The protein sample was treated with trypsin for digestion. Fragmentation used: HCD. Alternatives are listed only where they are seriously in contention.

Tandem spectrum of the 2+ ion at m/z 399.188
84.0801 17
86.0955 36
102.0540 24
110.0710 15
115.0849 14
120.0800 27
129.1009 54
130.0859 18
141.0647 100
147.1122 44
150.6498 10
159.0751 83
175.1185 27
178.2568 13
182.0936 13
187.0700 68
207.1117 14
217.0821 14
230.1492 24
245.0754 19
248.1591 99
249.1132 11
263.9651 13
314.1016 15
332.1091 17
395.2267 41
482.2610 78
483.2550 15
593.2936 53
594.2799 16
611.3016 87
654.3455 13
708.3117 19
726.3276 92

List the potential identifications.
ADESFTK (very strong)

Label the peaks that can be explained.
84.08 [immonium K-NH3] | 102.05 [immonium E] | 120.08 [immonium F] | 129.10 [y1-H2O] | 130.09 [y1-NH3] | 147.11 [y1] | 159.08 [a2] | 187.07 [b2] | 217.08 [internal ES] | 230.15 [y2-H2O] | 245.08 [internal DE] | 248.16 [y2] | 332.11 [internal DES] | 395.23 [y3] | 482.26 [y4] | 593.29 [y5-H2O] | 594.28 [y5-NH3] | 611.30 [y5] | 708.31 [y6-H2O] | 726.33 [y6]